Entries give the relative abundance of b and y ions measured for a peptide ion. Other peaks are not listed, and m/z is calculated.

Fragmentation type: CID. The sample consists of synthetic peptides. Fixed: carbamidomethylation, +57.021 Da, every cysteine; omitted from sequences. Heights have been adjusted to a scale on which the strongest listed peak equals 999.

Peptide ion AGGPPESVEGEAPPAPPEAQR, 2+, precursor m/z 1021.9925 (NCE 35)
303.178|3 = y2
374.215|14 = y3
380.193|2 = b5
503.257|5 = y4
509.235|27 = b6
517.275|1 = y10++
596.267|10 = b7
600.310|13 = y5
610.307|1 = y12++
695.336|47 = b8
697.363|645 = y6
768.400|11 = y7
824.378|78 = b9
832.400|1 = y16++
865.453|48 = y8
881.400|13 = b10
962.505|999 = y9
986.474|12 = y20++
1010.443|93 = b11
1033.542|154 = y10
1081.480|760 = b12
1162.585|20 = y11
1178.532|31 = b13
1219.607|111 = y12
1275.585|8 = b14
1346.622|627 = b15
1348.649|102 = y13
1443.675|17 = b16
1447.718|21 = y14
1534.750|30 = y15
1540.728|1 = b17
1663.792|1 = y16
1669.770|20 = b18
1740.807|13 = b19
1760.845|10 = y17
1868.866|21 = b20

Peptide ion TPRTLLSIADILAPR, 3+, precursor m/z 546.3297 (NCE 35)
175.119|20 = y1
178.108|1 = b3++
199.108|3 = b2
228.632|2 = b4++
228.650|2 = y4++
272.172|157 = y2
285.174|17 = b5++
285.192|17 = y5++
341.716|5 = b6++
343.209|694 = y3
355.209|12 = b3
378.224|18 = y7++
385.232|8 = b7++
434.766|15 = y8++
441.774|71 = b8++
456.257|535 = b4
456.293|535 = y4
477.293|119 = b9++
478.282|79 = y9++
534.806|171 = b10++
534.824|171 = y10++
569.341|70 = b5
569.377|70 = y5
591.348|517 = b11++
591.366|517 = y11++
641.890|1 = y12++
647.890|999 = b12++
682.425|32 = b6
683.409|310 = b13++
684.404|233 = y6
719.941|1 = y13++
731.935|13 = b14++
755.441|84 = y7
768.467|1 = y14++
769.457|21 = b7
868.525|4 = y8
882.541|25 = b8
953.578|12 = b9
955.557|5 = y9
1068.605|60 = b10
1068.641|60 = y10
1181.689|9 = b11
1181.725|9 = y11

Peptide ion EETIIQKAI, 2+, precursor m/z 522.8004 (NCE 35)
203.139|99 = y2
230.150|1 = y4++
259.092|79 = b2
286.692|1 = y5++
331.234|446 = y3
343.234|25 = y6++
360.140|47 = b3
393.758|69 = y7++
421.735|66 = b7++
457.253|953 = b8++
458.279|44 = y8++
459.293|638 = y4
473.224|89 = b4
572.377|999 = y5
586.308|93 = b5
685.461|118 = y6
714.367|83 = b6
786.508|213 = y7
842.462|105 = b7
913.499|303 = b8
915.551|8 = y8

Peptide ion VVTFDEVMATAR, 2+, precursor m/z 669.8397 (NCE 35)
199.144|34 = b2
246.156|35 = y2
300.192|69 = b3
347.204|83 = y3
389.200|13 = y7++
418.241|229 = y4
447.260|31 = b4
520.247|29 = y9++
549.281|313 = y5
562.287|101 = b5
570.771|999 = y10++
620.306|73 = y11++
648.350|212 = y6
691.330|55 = b6
777.392|235 = y7
790.398|134 = b7
892.419|483 = y8
921.439|135 = b8
992.476|72 = b9
1039.488|216 = y9
1093.523|27 = b10
1140.535|343 = y10
1164.561|17 = b11
1239.604|4 = y11

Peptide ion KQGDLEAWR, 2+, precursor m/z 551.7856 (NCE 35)
175.119|38 = y1
215.108|1 = b4++
257.161|48 = b2
281.143|1 = y4++
314.182|10 = b3
336.172|1 = b6++
337.685|4 = y5++
361.198|74 = y2
395.198|12 = y6++
423.709|2 = y7++
429.209|145 = b4
432.235|288 = y3
464.730|4 = b8++
487.738|128 = y8++
542.293|99 = b5
561.278|147 = y4
671.336|87 = b6
674.362|448 = y5
742.373|39 = b7
789.389|81 = y6
846.410|938 = y7
928.452|56 = b8
974.469|999 = y8

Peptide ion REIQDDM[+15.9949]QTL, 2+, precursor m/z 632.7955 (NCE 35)
233.150|77 = y2
286.151|36 = b2
361.208|59 = y3
379.177|2 = b6++
399.235|76 = b3
452.695|19 = b7++
508.244|57 = y4
516.724|23 = b8++
527.294|136 = b4
567.248|999 = b9++
623.271|119 = y5
642.321|72 = b5
738.297|38 = y6
757.348|35 = b6
866.356|79 = y7
904.383|80 = b7
979.440|16 = y8
1032.442|189 = b8
1133.489|7 = b9

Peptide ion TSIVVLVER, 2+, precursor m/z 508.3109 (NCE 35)
175.119|148 = y1
189.087|157 = b2
302.171|228 = b3
304.162|270 = y2
308.195|6 = y5++
357.729|14 = y6++
401.239|538 = b4
403.230|650 = y3
414.271|282 = y7++
457.787|32 = y8++
500.308|720 = b5
516.314|744 = y4
613.392|288 = b6
615.382|999 = y5
712.460|127 = b7
714.451|878 = y6
827.535|327 = y7
841.503|68 = b8
914.567|12 = y8

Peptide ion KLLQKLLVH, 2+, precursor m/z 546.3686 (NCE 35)
156.077|182 = y1
241.160|3 = y4++
242.168|60 = b4++
242.186|60 = b2
255.145|98 = y2
305.208|6 = y5++
306.216|1 = b5++
355.270|72 = b3
362.758|3 = b6++
368.229|51 = y3
369.237|13 = y6++
419.300|11 = b7++
425.779|84 = y7++
481.313|104 = y4
482.321|281 = y8++
483.329|142 = b4
609.408|126 = y5
611.424|70 = b5
724.508|53 = b6
737.467|110 = y6
837.592|111 = b7
850.551|292 = y7
936.660|999 = b8
963.635|127 = y8

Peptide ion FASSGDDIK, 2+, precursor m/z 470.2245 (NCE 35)
147.113|11 = y1
219.113|327 = b2
260.197|165 = y2
274.140|1 = y5++
306.145|55 = b3
317.656|1 = y6++
361.172|19 = y7++
375.224|46 = y3
393.177|13 = b4
396.690|3 = y8++
450.198|4 = b5
490.251|10 = y4
547.272|104 = y5
565.225|8 = b6
634.304|128 = y6
680.252|120 = b7
721.336|999 = y7
792.373|65 = y8
793.336|36 = b8

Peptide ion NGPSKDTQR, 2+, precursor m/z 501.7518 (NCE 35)
172.072|23 = b2
175.119|79 = y1
260.130|15 = y4++
269.124|28 = b3
300.143|17 = b6++
303.178|32 = y2
324.177|42 = y5++
350.667|7 = b7++
356.156|35 = b4
367.693|29 = y6++
404.225|646 = y3
414.696|25 = b8++
416.220|999 = y7++
444.730|834 = y8++
484.251|787 = b5
519.252|467 = y4
599.278|252 = b6
647.347|174 = y5
700.326|17 = b7
734.379|125 = y6
828.385|62 = b8
831.432|120 = y7
888.453|38 = y8

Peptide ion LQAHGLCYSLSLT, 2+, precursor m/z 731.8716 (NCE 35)
233.150|26 = y2
242.150|10 = b2
313.187|5 = b3
320.182|16 = y3
433.266|33 = y4
450.246|17 = b4
472.226|11 = b8++
507.267|19 = b5
515.742|30 = b9++
520.298|47 = y5
572.284|70 = b10++
611.300|14 = y11++
615.800|411 = b11++
620.352|65 = b6
672.342|999 = b12++
675.330|53 = y12++
683.361|80 = y6
780.382|64 = b7
843.392|49 = y7
943.445|139 = b8
956.476|9 = y8
1013.497|24 = y9
1030.477|103 = b9
1143.562|216 = b10
1150.556|14 = y10
1221.593|19 = y11
1230.594|112 = b11
1343.678|7 = b12
1349.652|1 = y12